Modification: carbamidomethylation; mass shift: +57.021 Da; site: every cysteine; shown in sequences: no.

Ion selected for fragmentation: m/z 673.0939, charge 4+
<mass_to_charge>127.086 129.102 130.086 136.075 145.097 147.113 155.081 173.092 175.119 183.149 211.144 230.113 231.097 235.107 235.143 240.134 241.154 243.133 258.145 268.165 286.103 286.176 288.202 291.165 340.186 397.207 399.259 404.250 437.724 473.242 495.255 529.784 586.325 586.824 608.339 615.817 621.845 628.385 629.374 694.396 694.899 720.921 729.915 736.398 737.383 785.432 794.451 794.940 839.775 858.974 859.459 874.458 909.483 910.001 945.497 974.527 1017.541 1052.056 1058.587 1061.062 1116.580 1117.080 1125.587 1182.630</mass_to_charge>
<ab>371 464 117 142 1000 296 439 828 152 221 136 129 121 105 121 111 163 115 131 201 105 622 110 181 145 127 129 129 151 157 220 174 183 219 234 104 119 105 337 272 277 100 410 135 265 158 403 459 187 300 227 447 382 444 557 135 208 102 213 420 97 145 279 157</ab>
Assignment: TAGPLESSETEEASQLKERLEKEK - probable
Theoretical neutral mass: 2688.3454 Da
Error: +0.4 ppm
Bonds covered: 10 of 23
Measured neutral mass: 2688.346 Da
Residues the ladder does not order: T1-A2, P4-E9, S14-E18, R19-E21, K22-E23
Ion assignments: y1-H2O at 129.102, y1-NH3 at 130.086, a2 at 145.097, y1 at 147.113, b2-H2O at 155.081, b2 at 173.092, b3 at 230.113, y2-H2O at 258.145, y6+++ at 268.165, int. PLE at 340.186, int. GPLE at 397.207, y3 at 404.250, y21++++ at 615.817, y11++ at 694.396, y11++ isotope at 694.899, y12-H2O++ at 720.921, y12++ at 729.915, y13-H2O++ at 785.432, y13++ at 794.451, y22+++ at 839.775, y14++ at 858.974, y15++ at 909.483

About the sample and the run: Sample from Homo sapiens. The sample: clinical group: histologically normal; time: fetal; material: gut; extract: basic reversed-phase peptide fractionation; method: basic reversed-phase fractionation, LTQ Orbitrap Elite; fraction: 19. Protease used: trypsin. Frag. method: HCD.